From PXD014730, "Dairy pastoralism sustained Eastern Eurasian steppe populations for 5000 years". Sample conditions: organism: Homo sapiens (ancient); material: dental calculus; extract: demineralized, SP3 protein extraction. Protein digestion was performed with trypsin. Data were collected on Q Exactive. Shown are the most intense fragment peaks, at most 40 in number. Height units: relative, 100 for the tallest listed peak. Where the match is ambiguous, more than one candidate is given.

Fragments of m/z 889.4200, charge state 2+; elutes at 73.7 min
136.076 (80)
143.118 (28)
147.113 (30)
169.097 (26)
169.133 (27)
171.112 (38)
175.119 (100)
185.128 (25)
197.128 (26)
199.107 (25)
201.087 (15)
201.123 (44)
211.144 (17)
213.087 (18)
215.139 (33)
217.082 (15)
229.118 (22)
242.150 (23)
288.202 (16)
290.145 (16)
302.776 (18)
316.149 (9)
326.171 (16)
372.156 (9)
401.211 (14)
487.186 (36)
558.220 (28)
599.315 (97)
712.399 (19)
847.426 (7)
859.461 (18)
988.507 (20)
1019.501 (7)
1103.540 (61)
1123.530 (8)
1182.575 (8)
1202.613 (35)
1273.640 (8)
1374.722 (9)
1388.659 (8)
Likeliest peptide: ELM(+15.99)DAVDEFIPTPER
Confidence in the match: very high, 99%
Runners-up: nothing close
Modified residues: oxidation on M3 | Formula: C77H120N18O28S | Calculated mass: 1776.8240 Da | Explained intensity: 58% | Bond coverage: 10 of 14
Fragment ions: 175.119 -> y(1); 599.315 -> y(5); 1103.540 -> y(9); 171.112 -> AV internal; 487.186 -> b(4)-H2O; 1202.613 -> y(10); 215.139 -> a(2); 143.118 -> AV-CO internal; 558.220 -> b(5)-H2O; 199.107 -> PT internal; 988.507 -> y(8); 712.399 -> y(6); 859.461 -> y(7); 211.144 -> IP internal; 326.171 -> b(3)-CH4SO; 401.211 -> y(3); 372.156 -> b(3)-H2O; 1388.659 -> y(12); 1273.640 -> y(11)